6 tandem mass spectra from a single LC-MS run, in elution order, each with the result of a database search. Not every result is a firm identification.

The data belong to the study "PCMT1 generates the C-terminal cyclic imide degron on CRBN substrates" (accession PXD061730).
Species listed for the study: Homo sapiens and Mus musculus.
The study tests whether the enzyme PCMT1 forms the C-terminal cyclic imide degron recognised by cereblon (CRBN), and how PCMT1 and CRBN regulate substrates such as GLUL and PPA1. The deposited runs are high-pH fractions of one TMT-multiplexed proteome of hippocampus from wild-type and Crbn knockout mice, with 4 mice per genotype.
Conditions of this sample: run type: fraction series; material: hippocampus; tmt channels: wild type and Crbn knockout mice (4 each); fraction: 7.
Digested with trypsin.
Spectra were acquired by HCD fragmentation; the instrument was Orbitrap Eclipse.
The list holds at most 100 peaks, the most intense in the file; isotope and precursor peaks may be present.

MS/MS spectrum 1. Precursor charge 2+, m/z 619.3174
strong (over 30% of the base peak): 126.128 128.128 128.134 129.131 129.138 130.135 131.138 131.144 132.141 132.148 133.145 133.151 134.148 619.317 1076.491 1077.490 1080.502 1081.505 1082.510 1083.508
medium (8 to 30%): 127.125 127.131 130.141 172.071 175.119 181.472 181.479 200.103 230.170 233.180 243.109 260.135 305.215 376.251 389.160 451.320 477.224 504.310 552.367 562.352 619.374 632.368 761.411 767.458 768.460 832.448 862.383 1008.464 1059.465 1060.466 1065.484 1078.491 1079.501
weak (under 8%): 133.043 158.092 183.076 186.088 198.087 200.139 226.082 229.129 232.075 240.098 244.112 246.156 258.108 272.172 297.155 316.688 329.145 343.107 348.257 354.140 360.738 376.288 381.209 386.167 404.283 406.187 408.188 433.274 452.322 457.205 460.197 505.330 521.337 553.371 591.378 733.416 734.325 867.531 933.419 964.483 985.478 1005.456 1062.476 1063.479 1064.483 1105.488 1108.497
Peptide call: (tmtpro)-AGAQEAC(cam)AR
Assignment confidence: secure, 99%
Explained peaks: 133.145 = tag reporter, 134.148 = tag reporter, 131.144 = tag reporter, 132.148 = tag reporter, 131.138 = tag reporter, 619.317 = p++, 132.141 = tag reporter, 130.135 = tag reporter, 128.128 = tag reporter, 129.138 = tag reporter, 128.134 = tag reporter, 126.128 = tag reporter, 129.131 = tag reporter, 133.151 = tag reporter, 127.125 = tag reporter, 130.141 = tag reporter, 477.224 = y4, 127.131 = tag reporter, 175.119 = y1, 862.383 = y8, 632.368 = b4, 504.310 = b3, 761.411 = b5, 305.215 = cleaved tag, 389.160 = y3-NH3, 376.251 = b1, 832.448 = b6, 246.156 = y2, 158.092 = y1-NH3, 348.257 = a1, 433.274 = b2, 460.197 = y4-NH3, 329.145 = AQE internal, 386.167 = GAQE internal, 229.129 = y2-NH3, 733.416 = a5, 406.187 = y3, 133.043 = immonium C(cam), 734.325 = y6

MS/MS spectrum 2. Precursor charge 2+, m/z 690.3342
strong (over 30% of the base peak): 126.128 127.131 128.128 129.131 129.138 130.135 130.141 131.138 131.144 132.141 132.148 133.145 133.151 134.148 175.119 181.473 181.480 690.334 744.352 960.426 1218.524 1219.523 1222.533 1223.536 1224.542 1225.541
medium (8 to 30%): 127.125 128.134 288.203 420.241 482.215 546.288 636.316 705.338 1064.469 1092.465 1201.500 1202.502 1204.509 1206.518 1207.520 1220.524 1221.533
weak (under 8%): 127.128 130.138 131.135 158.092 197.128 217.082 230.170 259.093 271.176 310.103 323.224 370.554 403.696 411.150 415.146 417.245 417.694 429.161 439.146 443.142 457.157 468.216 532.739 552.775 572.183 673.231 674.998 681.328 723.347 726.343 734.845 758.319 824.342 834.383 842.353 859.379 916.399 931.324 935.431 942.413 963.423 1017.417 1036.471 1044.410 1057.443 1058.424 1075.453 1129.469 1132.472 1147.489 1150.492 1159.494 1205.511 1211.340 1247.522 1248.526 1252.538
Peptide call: (tmtpro)-DTDSE(-h2o)EEIR
Assignment confidence: favoured, 70%
Close rivals: (tmtpro)-DTDS(-h2o)EEEIR, outside chance, 20%
Explained peaks for the leading candidate: 744.352 = y6, 960.426 = y8, 133.145 = tag reporter, 690.334 = p++, 131.144 = tag reporter, 132.148 = tag reporter, 175.119 = y1, 131.138 = tag reporter, 130.141 = tag reporter, 134.148 = tag reporter, 128.128 = tag reporter, 126.128 = tag reporter, 132.141 = tag reporter, 129.131 = tag reporter, 129.138 = tag reporter, 133.151 = tag reporter, 130.135 = tag reporter, 127.131 = tag reporter, 128.134 = tag reporter, 127.125 = tag reporter, 636.316 = b3, 1092.465 = b7, 288.203 = y2, 1064.469 = a7, 420.241 = b1, 705.338 = b4-H2O, 546.288 = y4, 158.092 = y1-NH3, 271.176 = y2-NH3, 859.379 = y7, 457.157 = SE(-h2o)EE internal, 417.245 = y3, 842.353 = y7-NH3, 681.328 = p-H2O++, 935.431 = a6, 963.423 = b6, 834.383 = b5, 942.413 = y8-H2O, 723.347 = b4, 415.146 = TDSE(-h2o) internal, 726.343 = y6-H2O, 217.082 = TD internal, 131.135 = tag reporter, 127.128 = tag reporter, 443.142 = DSE(-h2o)E internal, 130.138 = tag reporter, 259.093 = EE internal

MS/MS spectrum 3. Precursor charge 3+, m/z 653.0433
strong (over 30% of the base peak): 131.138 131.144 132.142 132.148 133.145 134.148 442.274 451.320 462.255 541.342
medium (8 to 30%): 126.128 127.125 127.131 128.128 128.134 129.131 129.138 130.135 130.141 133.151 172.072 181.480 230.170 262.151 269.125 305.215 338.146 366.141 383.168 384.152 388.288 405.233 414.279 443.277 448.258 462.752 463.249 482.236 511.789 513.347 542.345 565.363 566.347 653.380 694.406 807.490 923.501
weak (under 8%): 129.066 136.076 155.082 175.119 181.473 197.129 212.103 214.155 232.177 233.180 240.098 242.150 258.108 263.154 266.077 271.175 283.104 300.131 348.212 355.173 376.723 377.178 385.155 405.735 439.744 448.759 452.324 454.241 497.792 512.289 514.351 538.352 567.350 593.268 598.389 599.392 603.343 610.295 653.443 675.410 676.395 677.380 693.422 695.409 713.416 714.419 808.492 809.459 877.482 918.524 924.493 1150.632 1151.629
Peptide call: (tmtpro)-HVPGGGNVQIQN(deam)K(tmtpro)
Assignment confidence: probable, 95%
Explained peaks: 541.342 = b2, 442.274 = b1, 133.145 = tag reporter, 451.320 = y1, 134.148 = tag reporter, 132.148 = tag reporter, 462.255 = b7++, 131.144 = tag reporter, 131.138 = tag reporter, 132.142 = tag reporter, 133.151 = tag reporter, 130.141 = tag reporter, 128.128 = tag reporter, 305.215 = cleaved tag, 414.279 = a1, 542.345 = b2 M+1, 513.347 = a2, 383.168 = PGGGN internal, 130.135 = tag reporter, 129.131 = tag reporter, 694.406 = y3, 129.138 = tag reporter, 566.347 = y2, 126.128 = tag reporter, 127.131 = tag reporter, 128.134 = tag reporter, 405.233 = b6++, 127.125 = tag reporter, 269.125 = PGGG internal, 443.277 = b1 M+1, 172.072 = GN internal, 511.789 = b8++, 482.236 = PGGGNV internal, 807.490 = y4, 923.501 = b7, 452.324 = y1 M+1, 677.380 = y3-NH3, 676.395 = y3-H2O, 695.409 = y3 M+1, 512.289 = b8++ M+1, 212.103 = PGG internal, 242.150 = QI internal, 197.129 = VP internal, 155.082 = PG internal, 1150.632 = b9, 271.175 = b2++, 348.212 = b4++, 514.351 = a2 M+1, 214.155 = QI-CO internal, 918.524 = y5-NH3, 1151.629 = b9 M+1, 808.492 = y4 M+1, 405.735 = b6++ M+1, 603.343 = y8++, 809.459 = b6, 567.350 = y2 M+1, 376.723 = b5++

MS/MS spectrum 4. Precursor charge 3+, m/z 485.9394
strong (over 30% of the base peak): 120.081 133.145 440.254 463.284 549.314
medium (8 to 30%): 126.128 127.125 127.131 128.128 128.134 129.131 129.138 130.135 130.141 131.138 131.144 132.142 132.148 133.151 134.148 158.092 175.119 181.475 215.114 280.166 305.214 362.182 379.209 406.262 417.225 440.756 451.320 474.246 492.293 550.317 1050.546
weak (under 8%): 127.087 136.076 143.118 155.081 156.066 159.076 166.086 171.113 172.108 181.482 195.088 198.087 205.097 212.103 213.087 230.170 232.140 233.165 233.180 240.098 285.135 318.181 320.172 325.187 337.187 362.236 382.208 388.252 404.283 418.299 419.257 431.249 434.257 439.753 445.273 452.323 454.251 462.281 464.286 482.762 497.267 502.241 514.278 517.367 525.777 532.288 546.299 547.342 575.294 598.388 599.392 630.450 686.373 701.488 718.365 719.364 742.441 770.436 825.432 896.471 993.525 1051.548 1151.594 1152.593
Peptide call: (tmtpro)-TGPN(-nh3)LHGLFGR
Assignment confidence: favoured, 70%
Explained peaks: 549.314 = y5, 463.284 = b2, 133.145 = tag reporter, 120.081 = immonium F, 134.148 = tag reporter, 132.148 = tag reporter, 131.144 = tag reporter, 131.138 = tag reporter, 133.151 = tag reporter, 132.142 = tag reporter, 406.262 = b1, 175.119 = y1, 362.182 = y3-NH3, 130.141 = tag reporter, 130.135 = tag reporter, 1050.546 = y10, 128.128 = tag reporter, 129.138 = tag reporter, 550.317 = y5 M+1, 129.131 = tag reporter, 128.134 = tag reporter, 379.209 = y3, 158.092 = y1-NH3, 492.293 = y4, 127.125 = tag reporter, 126.128 = tag reporter, 127.131 = tag reporter, 215.114 = y2-NH3, 474.246 = b7-NH3++, 305.214 = cleaved tag, 686.373 = y6, 993.525 = y9, 232.140 = y2, 445.273 = b2-H2O, 770.436 = b5, 482.762 = b7++, 525.777 = y10++, 742.441 = a5, 502.241 = PN(-nh3)LHG internal, 1051.548 = y10 M+1, 155.081 = GP internal, 205.097 = FG internal, 532.288 = y5-NH3, 143.118 = GL-CO internal, 127.087 = GP-CO internal, 171.113 = GL internal, 454.251 = b6++, 497.267 = y9++, 195.088 = HG internal, 896.471 = y8, 464.286 = b2 M+1, 318.181 = GLF internal

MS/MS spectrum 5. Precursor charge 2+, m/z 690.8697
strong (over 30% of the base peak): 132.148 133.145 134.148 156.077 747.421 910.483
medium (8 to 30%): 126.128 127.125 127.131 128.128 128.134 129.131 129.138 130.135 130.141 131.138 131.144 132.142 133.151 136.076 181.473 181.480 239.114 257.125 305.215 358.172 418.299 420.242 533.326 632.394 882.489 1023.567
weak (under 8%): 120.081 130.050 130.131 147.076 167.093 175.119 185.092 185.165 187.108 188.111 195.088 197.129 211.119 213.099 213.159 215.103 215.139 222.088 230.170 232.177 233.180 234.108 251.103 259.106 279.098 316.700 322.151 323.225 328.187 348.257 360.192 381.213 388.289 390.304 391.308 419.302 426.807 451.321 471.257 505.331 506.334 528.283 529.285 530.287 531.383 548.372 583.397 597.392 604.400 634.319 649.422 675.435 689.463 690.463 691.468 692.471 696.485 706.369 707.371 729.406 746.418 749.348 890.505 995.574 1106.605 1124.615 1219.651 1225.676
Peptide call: (tmtpro)-DLVDYITTH
Assignment confidence: secure, 99%
Explained peaks: 747.421 = b4, 156.077 = y1, 133.145 = tag reporter, 910.483 = b5, 134.148 = tag reporter, 132.148 = tag reporter, 136.076 = immonium Y, 131.144 = tag reporter, 131.138 = tag reporter, 132.142 = tag reporter, 533.326 = b2, 133.151 = tag reporter, 420.242 = b1, 128.128 = tag reporter, 257.125 = y2, 632.394 = b3, 130.135 = tag reporter, 130.141 = tag reporter, 126.128 = tag reporter, 128.134 = tag reporter, 127.125 = tag reporter, 129.138 = tag reporter, 239.114 = y2-H2O, 882.489 = a5, 127.131 = tag reporter, 129.131 = tag reporter, 305.215 = cleaved tag, 358.172 = y3, 1023.567 = b6, 505.331 = a2, 1106.605 = b7-H2O, 187.108 = VD-CO internal, 604.400 = a3, 328.187 = LVD internal, 471.257 = y4, 251.103 = DY-CO internal, 197.129 = IT-H2O internal, 215.103 = VD internal, 506.334 = a2 M+1, 995.574 = a6, 213.159 = LV internal, 188.111 = VD-CO internal M+1, 279.098 = DY internal, 749.348 = y6, 729.406 = b4-H2O, 1124.615 = b7, 634.319 = y5, 215.139 = IT internal, 185.165 = LV-CO internal, 130.131 = tag reporter

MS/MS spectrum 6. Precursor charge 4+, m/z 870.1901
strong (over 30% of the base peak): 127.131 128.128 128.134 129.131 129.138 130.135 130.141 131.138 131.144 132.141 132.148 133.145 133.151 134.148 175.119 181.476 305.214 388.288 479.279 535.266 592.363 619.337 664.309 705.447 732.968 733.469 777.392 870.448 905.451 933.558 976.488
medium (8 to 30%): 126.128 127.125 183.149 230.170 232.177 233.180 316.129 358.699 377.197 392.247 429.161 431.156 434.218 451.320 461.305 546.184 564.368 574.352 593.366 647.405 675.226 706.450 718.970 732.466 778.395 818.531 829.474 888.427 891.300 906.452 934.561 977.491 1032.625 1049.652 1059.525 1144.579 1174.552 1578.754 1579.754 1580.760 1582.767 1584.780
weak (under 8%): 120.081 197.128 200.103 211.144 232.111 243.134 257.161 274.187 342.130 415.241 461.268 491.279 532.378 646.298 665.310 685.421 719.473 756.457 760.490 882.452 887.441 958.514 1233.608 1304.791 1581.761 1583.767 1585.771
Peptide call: (tmtpro)-SSILLDVK(tmtpro)PW(diox)DDETDM(ox)AQLETC(cam)VR
Assignment confidence: favoured, 75%
Explained peaks: 133.145 = tag reporter, 592.363 = b3, 732.968 = b8++, 705.447 = b4, 933.558 = b6, 132.148 = tag reporter, 134.148 = tag reporter, 777.392 = y6, 131.144 = tag reporter, 131.138 = tag reporter, 132.141 = tag reporter, 664.309 = y5, 305.214 = cleaved tag, 133.151 = tag reporter, 535.266 = y4, 130.141 = tag reporter, 905.451 = y7, 130.135 = tag reporter, 479.279 = b2, 128.128 = tag reporter, 976.488 = y8, 127.131 = tag reporter, 129.138 = tag reporter, 733.469 = b8++ M+1, 129.131 = tag reporter, 175.119 = y1, 128.134 = tag reporter, 126.128 = tag reporter, 127.125 = tag reporter, 1059.525 = y9-CH4SO, 564.368 = a3, 546.184 = PW(diox)DD internal, 647.405 = DVK(tmtpro) internal, 1032.625 = b7, 392.247 = b1, 706.450 = b4 M+1, 934.561 = b6 M+1, 778.395 = y6 M+1, 818.531 = b5, 431.156 = PW(diox)D internal, 888.427 = y7-NH3, 593.366 = b3 M+1, 675.226 = PW(diox)DDE internal, 316.129 = PW(diox) internal, 434.218 = y3, 977.491 = y8 M+1, 1174.552 = y10-CH4SO, 906.452 = y7 M+1, 574.352 = b3-H2O, 760.490 = LDVK(tmtpro) internal, 646.298 = y5-H2O, 257.161 = y2-NH3, 887.441 = y7-H2O, 243.134 = LE internal, 665.310 = y5 M+1, 200.103 = AQ internal, 461.268 = b2-H2O, 532.378 = VK(tmtpro) internal, 274.187 = y2